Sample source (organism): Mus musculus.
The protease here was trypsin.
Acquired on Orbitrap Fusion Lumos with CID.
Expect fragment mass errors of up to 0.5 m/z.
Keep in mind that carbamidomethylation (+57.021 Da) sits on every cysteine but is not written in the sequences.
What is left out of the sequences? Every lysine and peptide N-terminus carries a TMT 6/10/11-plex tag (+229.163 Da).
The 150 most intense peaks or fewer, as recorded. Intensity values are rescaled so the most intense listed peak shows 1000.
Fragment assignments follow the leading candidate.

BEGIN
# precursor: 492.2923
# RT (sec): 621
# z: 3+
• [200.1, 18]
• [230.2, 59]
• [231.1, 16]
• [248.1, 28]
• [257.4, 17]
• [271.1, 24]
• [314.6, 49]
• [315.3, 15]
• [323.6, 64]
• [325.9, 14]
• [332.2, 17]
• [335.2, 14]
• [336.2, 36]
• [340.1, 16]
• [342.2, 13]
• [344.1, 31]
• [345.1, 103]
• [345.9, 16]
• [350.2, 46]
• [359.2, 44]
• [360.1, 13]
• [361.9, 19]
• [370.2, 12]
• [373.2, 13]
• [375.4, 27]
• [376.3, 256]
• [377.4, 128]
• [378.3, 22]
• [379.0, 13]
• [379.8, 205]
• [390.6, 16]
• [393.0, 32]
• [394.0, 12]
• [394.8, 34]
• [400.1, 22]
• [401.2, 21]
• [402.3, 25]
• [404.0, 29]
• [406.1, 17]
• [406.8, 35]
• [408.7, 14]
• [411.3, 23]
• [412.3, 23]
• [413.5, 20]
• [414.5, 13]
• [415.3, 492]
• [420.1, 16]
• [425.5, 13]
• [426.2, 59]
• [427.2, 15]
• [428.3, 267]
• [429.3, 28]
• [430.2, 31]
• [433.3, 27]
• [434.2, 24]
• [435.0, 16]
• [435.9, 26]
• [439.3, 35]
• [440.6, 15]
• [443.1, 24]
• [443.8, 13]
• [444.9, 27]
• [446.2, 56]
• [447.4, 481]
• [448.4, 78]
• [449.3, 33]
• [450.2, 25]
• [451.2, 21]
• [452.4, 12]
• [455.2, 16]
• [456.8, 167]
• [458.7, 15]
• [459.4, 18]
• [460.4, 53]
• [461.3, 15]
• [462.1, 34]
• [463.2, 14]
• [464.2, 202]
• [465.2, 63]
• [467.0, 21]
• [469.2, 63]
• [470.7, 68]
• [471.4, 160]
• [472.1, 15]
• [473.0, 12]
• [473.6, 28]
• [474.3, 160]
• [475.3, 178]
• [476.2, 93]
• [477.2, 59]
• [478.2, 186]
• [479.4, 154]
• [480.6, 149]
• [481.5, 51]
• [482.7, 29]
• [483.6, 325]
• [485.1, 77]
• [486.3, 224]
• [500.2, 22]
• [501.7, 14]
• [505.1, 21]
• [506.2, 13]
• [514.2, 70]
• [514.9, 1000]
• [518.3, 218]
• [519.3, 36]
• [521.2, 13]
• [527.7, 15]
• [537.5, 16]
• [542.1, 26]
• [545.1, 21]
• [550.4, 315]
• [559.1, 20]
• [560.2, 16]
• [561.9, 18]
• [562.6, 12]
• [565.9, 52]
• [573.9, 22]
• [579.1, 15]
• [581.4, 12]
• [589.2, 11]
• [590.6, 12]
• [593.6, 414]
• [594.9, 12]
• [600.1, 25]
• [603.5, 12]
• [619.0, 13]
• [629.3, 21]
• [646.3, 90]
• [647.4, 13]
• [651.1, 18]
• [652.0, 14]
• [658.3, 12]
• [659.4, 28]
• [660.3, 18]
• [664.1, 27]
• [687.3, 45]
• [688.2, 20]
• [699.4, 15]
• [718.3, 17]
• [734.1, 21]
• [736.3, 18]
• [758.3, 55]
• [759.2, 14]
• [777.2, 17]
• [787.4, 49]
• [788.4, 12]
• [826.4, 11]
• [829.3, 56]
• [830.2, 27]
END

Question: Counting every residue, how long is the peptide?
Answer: The peptide has 10 residues.

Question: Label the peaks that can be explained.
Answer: 376.3 (y1); 379.8 (b5 2+); 415.3 (b6 2+); 428.3 (b2-H2O); 446.2 (b2); 447.4 (y2); 448.4 (y2 M+1); 486.3 (parent-H2O 3+); 514.9 (b8 2+); 518.3 (y3); 519.3 (y3 M+1); 550.4 (b9 2+); 646.3 (y4); 647.4 (y4 M+1); 758.3 (b5); 759.2 (b5 M+1)

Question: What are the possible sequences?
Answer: SELQAAQAAK [secure]

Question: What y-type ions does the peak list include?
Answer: y1, y2, y3 and y4.

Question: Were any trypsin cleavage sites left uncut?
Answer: Missed cleavages: none.

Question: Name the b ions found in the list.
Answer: b2, b5, b6, b8 and b9.